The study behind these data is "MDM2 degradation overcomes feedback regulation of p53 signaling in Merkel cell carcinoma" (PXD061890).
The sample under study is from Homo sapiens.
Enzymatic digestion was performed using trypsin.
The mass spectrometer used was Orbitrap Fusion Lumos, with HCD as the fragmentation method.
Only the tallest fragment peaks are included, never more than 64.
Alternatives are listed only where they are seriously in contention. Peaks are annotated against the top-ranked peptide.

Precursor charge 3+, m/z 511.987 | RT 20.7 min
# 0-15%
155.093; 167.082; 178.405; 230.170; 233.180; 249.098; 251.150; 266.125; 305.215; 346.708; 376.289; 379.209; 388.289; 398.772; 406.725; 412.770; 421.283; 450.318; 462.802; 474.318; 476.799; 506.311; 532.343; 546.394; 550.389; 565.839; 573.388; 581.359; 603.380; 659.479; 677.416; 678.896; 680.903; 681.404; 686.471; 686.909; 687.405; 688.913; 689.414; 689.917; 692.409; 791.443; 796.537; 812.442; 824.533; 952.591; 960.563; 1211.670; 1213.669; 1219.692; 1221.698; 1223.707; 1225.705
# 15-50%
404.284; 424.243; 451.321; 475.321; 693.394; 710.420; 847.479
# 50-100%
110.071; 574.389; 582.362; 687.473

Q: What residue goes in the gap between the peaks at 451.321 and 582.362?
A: The peaks are 131.041 apart, matching methionine (M) with residue mass 131.040.

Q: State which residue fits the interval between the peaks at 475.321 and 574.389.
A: For a gap of 99.068, the match is valine (V), with residue mass 99.068.

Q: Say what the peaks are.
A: 110.07 immonium H | 251.15 internal-IH | 266.13 internal-HQ | 305.22 cleaved tag | 376.29 a1 | 379.21 internal-IHQ | 404.28 b1 | 412.77 b5²⁺ | 424.24 y4²⁺ | 451.32 y1 | 475.32 b2 | 476.80 b6²⁺ | 506.31 prec-NH3³⁺ | 546.39 a3 | 565.84 y7²⁺ | 574.39 b3 | 582.36 y2 | 659.48 a4 | 687.47 b4 | 692.41 y3-H2O | 693.39 y3-NH3 | 710.42 y3 | 796.54 a5 | 824.53 b5 | 847.48 y4 | 952.59 b6 | 960.56 y5

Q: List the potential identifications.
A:
- (+304.21)-VAVIHQMK(+304.21)	0.99